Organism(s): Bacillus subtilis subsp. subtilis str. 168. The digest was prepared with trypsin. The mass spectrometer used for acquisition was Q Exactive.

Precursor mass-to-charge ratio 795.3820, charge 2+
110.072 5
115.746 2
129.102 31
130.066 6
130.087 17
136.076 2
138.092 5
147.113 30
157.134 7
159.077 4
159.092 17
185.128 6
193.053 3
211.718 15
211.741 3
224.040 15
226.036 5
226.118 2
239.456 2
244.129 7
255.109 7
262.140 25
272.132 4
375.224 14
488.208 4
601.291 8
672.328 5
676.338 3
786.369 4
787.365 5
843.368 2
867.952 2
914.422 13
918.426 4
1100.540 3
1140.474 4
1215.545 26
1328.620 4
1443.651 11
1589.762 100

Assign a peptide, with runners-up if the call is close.
DRSEIANQWN(deam)LDK (99%)

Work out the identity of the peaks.
129.102 (y1-H2O), 130.087 (y1-NH3), 147.113 (y1), 157.134 (int(IA-CO)), 159.092 (imm. W), 185.128 (int(IA)), 244.129 (y2-H2O), 255.109 (b2-NH3), 262.140 (y2), 272.132 (b2), 375.224 (y3), 488.208 (b4), 601.291 (b5), 672.328 (b6), 676.338 (y5), 786.369 (b7), 787.365 (y6-NH3), 914.422 (b8), 918.426 (y7), 1215.545 (b10), 1328.620 (b11), 1443.651 (b12)